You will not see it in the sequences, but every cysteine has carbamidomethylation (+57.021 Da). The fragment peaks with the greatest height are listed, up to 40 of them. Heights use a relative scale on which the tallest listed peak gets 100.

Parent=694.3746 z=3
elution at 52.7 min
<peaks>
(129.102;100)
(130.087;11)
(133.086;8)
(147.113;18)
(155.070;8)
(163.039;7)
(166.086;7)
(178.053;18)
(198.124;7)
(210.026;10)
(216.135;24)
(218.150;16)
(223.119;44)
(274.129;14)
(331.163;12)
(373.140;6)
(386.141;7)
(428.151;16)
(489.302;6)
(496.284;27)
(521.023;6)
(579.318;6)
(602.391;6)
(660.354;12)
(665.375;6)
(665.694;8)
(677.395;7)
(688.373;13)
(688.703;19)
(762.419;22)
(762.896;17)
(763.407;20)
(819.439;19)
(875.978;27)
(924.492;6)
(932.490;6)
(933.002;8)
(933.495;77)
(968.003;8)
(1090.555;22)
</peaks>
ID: SKDLLFRDDTKCLASIAK - 99%
Mods: only the fixed ones | Chemical formula: C90H153N25O29S | Theoretical neutral mass: 2080.0987 Da | Precursor error: +1.6 ppm | Cleavages seen: 10 of 17 | Source protein: Serotransferrin (TF, Q29443) | Protein positions: 652-669 | Species: Bos taurus | Precursor neutral mass: 2080.102 Da | Residues whose order the peaks leave open: S1-K2, F6-D9, T10-K11, A14-I16
Identified fragments: {"147.113": "y_1", "218.150": "y_2", "489.302": "y_5", "602.391": "y_6", "762.419": "y_7", "496.284": "y_9++", "762.896": "y_13++", "819.439": "y_14++", "875.978": "y_15++", "933.495": "y_16++", "216.135": "b_2", "331.163": "b_3", "166.086": "b_3++", "1090.555": "b_9", "660.354": "b_11++", "932.490": "b_16++", "968.003": "b_17++", "129.102": "y_1-H2O", "130.087": "y_1-NH3", "924.492": "y_16-H2O++", "198.124": "b_2-H2O", "688.373": "parent-H2O+++", "688.703": "parent-NH3+++"}

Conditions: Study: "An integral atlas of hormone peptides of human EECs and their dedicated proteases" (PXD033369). The sample analysed here came from Homo sapiens. Experimental condition: genotype: CPE knockout. Note that the peptides were measured with no protease digestion. The peptides were measured on Orbitrap Exploris 480.